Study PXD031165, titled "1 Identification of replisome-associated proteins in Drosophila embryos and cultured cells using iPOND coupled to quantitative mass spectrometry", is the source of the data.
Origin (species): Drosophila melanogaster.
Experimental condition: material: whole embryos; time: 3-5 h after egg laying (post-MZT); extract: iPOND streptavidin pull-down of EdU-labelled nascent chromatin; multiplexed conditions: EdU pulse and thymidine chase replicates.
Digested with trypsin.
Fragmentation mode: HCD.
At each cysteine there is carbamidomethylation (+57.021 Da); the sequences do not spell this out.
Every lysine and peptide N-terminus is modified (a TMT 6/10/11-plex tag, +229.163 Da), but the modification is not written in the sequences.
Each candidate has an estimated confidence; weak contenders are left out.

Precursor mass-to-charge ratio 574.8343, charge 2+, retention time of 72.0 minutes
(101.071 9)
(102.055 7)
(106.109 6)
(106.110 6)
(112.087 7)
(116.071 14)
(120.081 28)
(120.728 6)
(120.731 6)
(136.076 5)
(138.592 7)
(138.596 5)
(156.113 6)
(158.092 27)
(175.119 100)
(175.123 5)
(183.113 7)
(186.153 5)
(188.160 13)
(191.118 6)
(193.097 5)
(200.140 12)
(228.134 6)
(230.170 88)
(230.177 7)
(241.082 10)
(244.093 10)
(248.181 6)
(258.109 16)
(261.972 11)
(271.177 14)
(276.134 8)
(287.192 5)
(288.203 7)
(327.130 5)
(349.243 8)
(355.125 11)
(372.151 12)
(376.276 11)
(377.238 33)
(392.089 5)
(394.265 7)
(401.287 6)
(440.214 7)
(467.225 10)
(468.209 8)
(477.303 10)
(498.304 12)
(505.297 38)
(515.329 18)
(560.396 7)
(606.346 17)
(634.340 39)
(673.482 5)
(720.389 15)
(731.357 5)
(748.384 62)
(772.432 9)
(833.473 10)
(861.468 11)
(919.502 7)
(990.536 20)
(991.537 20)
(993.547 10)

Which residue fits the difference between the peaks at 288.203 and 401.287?
They sit 113.084 apart, and that matches leucine or isoleucine (L/I) (residue mass 113.084).

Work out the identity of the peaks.
175.119 y1, 230.170 tag ion, 748.384 b4, 634.340 b3, 505.297 b2, 377.238 b1, 120.081 imm(F), 158.092 y1-NH3, 515.329 y4, 606.346 a3, 258.109 internal QE, 720.389 a4, 271.177 y2-NH3, 200.140 internal NL-CO, 372.151 internal QEN, 498.304 y4-NH3, 861.468 b5, 833.473 a5, 244.093 internal EN, 477.303 a2, 101.071 imm(Q), 772.432 y6, 349.243 a1, 112.087 imm(R-NH3), 288.203 y2, 102.055 imm(E), 401.287 y3, 228.134 internal NL, 731.357 b4-NH3

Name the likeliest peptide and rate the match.
FQENLIR
Reliability: 99%

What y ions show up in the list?
y1, y2, y3, y4 and y6.

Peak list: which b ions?
b1, b2, b3, b4 and b5.